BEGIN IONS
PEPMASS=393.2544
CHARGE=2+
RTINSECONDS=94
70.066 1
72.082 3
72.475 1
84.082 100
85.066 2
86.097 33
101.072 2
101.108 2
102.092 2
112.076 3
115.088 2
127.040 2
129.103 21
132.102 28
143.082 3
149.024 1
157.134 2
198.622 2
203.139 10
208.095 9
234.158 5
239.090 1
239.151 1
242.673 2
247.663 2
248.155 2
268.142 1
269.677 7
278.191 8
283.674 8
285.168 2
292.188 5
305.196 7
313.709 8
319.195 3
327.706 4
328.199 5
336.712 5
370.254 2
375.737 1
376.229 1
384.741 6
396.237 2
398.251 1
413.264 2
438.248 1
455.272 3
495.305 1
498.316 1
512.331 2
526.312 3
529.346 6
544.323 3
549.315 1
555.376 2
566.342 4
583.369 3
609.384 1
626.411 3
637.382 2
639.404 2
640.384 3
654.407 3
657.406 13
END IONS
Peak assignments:
mz,ion
132.102,y(1) +L
203.139,y(2) +A
529.346,y(5) +RVA
657.406,y(6) +Q
413.264,b(3) +KQR
512.331,b(4) +V
583.369,b(5) +A
292.188,b(5)++
654.407,b(6) +A
327.706,b(6)++
640.384,y(6)-NH3
239.151,b(2)-H2O
396.237,b(3)-NH3
495.305,b(4)-NH3
247.663,b(4)-H2O++
248.155,b(4)-NH3++
566.342,b(5)-NH3
283.674,b(5)-NH3++
637.382,b(6)-NH3
319.195,b(6)-NH3++
101.108,a(1)
555.376,a(5)
626.411,a(6)
384.741,prec-NH3++
398.251,internal RVAA
455.272,internal QRVA
72.082,imm V
84.082,imm K-NH3
86.097,imm L/I
101.072,imm Q
Possible peptides:
1) KQRVAAL (confident)
Molecular formula: C34H64N12O9
Monoisotopic mass: 784.4919 Da
Mass error: +3.0 ppm
Intensity explained: 69%
Bond coverage: 6 of 6
Organism: Nitrospira moscoviensis
Measured neutral mass: 784.494 Da
Specificity: one end was not made by the enzyme
Order taken from the database: none

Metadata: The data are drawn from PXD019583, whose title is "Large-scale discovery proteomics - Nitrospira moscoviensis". Biological source: Nitrospira moscoviensis. Experimental condition: strain: M-1; genome: NZ_CP011801.1; material: cells; medium: NOB mineral salts medium with nitrite; setting: membrane bioreactor, steady state; extract: membrane protein fraction (DDM solubilised). The peptides result from digestion with chymotrypsin. Measurements were performed with Q Exactive as the instrument.